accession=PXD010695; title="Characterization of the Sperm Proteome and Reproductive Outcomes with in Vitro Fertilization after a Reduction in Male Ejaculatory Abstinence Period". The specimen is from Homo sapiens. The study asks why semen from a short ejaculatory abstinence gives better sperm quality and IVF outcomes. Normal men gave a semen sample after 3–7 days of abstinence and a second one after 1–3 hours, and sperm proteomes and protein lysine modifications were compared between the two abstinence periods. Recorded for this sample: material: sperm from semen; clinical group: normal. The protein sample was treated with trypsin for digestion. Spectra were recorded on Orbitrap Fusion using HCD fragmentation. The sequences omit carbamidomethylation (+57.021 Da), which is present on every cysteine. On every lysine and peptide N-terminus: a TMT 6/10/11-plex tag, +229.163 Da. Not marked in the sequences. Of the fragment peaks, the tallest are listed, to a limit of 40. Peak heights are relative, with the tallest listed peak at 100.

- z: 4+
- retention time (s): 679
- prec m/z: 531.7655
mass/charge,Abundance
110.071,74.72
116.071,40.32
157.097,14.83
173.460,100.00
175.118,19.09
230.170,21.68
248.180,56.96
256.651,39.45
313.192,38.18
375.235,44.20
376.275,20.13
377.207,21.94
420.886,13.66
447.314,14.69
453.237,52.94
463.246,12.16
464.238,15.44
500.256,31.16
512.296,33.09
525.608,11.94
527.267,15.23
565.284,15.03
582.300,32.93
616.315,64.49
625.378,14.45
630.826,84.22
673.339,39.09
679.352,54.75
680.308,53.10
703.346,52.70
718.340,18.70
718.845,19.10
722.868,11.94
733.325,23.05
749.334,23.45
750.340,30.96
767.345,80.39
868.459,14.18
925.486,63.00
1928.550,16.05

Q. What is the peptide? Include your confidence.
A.
* M(+15.99)STDSPPTHGQDIHVTR (confidence 99%)

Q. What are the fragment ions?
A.
110.071,immonium H
175.118,y1
230.170,whole tag
256.651,y4++
313.192,y5++
375.235,y3
377.207,b1
420.886,y11+++
453.237,y12+++
463.246,y8++
464.238,b2
512.296,y4
527.267,precursor-H2O++++
565.284,b3
582.300,y10++
616.315,b4-CH4SO
625.378,y5
630.826,y11++
679.352,y12++
680.308,b4
703.346,b5-CH4SO
722.868,y13++
749.334,b5-H2O
750.340,b12++
767.345,b5
868.459,y7
925.486,y8